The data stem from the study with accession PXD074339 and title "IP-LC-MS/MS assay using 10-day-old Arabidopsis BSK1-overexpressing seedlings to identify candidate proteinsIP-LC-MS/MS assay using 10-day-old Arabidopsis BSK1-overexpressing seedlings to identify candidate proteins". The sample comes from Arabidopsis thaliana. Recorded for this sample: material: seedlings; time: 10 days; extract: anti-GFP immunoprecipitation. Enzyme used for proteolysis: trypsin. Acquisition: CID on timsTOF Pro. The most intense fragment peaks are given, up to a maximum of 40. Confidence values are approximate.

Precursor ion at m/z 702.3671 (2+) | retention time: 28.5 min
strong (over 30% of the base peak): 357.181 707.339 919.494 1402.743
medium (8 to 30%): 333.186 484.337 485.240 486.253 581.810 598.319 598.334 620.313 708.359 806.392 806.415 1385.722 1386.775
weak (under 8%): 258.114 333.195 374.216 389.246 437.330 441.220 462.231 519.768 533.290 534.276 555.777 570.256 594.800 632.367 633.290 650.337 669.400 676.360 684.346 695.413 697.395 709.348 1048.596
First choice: (cam)-LGEQLVSSAEGTR (confidence 35%)
Precursor neutral mass: 1402.720 Da
Peak annotations: 333.186 -> y(3) | 357.181 -> b(3) | 462.231 -> y(4) | 485.240 -> b(4) | 598.319 -> b(5) | 620.313 -> y(6) | 669.400 -> a(6) | 697.395 -> b(6) | 707.339 -> y(7) | 806.392 -> y(8) | 919.494 -> y(9)